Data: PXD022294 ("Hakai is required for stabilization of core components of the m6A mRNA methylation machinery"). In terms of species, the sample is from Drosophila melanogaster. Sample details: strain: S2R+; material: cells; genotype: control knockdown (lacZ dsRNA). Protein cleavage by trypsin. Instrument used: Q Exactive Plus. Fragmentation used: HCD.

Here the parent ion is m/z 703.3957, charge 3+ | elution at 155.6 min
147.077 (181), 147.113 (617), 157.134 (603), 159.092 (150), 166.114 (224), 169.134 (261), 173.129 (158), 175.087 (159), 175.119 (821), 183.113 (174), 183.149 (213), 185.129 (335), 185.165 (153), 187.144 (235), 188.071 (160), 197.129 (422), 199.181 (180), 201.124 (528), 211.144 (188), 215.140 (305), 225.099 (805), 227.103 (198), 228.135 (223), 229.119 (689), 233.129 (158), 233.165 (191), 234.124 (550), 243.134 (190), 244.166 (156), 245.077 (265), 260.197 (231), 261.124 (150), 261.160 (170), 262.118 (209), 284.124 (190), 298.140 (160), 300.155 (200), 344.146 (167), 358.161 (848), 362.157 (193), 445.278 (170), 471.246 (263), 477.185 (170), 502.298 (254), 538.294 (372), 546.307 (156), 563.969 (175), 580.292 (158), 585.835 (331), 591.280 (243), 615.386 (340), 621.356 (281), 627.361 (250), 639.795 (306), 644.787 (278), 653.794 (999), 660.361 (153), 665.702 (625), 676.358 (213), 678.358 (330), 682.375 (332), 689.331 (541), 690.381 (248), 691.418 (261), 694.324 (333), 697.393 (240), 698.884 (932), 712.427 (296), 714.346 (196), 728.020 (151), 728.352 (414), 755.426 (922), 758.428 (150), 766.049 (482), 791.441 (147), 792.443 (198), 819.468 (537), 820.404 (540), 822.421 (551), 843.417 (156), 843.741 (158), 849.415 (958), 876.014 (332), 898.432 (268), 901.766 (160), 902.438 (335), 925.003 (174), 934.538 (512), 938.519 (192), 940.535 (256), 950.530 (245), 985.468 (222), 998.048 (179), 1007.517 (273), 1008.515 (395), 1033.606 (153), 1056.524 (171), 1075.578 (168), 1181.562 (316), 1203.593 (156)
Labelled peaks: y1 +K at 147.113; y2 +I at 260.197; y4 +AN at 445.278; y6 +FV at 691.418; y8 +DK at 934.538; y9 +V at 1033.606; y10 2+ +H at 585.835; y12 2+ +PE at 698.884; y13 2+ +L at 755.426; y14 2+ +K at 819.468; y15 2+ +L at 876.014; y16 2+ +E at 940.535; y16 3+ at 627.361; y17 2+ +D at 998.048; y17 3+ at 665.702; b2 +LD at 229.119; b3 +E at 358.161; b4 +L at 471.246; b6 +KL at 712.427; b8 +PE at 938.519; b9 +H at 1075.578; b9 2+ at 538.294; b16 2+ at 925.003; a2 at 201.124; p-H2O 3+ at 697.393
Sequences that fit:
* LDELKLPEHVDKFVANIK (confidence 99%)
Mods: none
Monoisotopic mass: 2107.1677 Da
Explained intensity: 32%
Bonds covered: 13 of 17
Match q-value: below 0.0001
From protein: FI17814p1 (plx, E1JJ52)
Position in protein: 1402-1419
Species: Drosophila melanogaster
Observed mass: 2107.165 Da
Stretches of unproven order: P7-E8, D11-K12, F13-V14, A15-N16